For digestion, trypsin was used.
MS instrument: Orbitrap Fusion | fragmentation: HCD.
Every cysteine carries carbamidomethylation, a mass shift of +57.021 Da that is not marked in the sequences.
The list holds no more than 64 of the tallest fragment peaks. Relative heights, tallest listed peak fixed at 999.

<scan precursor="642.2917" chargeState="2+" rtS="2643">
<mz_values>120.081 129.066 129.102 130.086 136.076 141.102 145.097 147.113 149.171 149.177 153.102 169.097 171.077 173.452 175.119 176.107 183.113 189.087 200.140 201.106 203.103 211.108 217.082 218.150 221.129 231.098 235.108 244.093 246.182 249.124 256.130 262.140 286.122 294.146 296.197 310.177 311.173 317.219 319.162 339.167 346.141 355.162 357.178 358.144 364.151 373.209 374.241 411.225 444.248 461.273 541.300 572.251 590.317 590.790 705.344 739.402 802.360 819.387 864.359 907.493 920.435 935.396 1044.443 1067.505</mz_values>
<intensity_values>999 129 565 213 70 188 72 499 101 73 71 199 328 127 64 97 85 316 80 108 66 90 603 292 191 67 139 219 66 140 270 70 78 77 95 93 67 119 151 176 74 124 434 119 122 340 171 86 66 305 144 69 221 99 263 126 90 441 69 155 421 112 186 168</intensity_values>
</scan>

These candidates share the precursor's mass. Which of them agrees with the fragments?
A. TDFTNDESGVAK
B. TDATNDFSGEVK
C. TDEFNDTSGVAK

Selected: A, TDFTNDESGVAK. In terms of matched b and y ions, the counts are 12 for A, 4 for B and 7 for C.

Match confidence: 0.99
Assigned peaks: 147.11 -> y1, 218.15 -> y2, 317.22 -> y3, 374.24 -> y4, 461.27 -> y5, 590.32 -> y6, 705.34 -> y7, 819.39 -> y8, 920.44 -> y9, 1067.51 -> y10, 217.08 -> b2, 364.15 -> b3, 129.10 -> y1-H2O, 130.09 -> y1-NH3, 200.14 -> y2-H2O, 444.25 -> y5-NH3, 802.36 -> y8-NH3, 346.14 -> b3-H2O, 189.09 -> a2, 221.13 -> internal FT-CO, 249.12 -> internal FT, 120.08 -> immonium F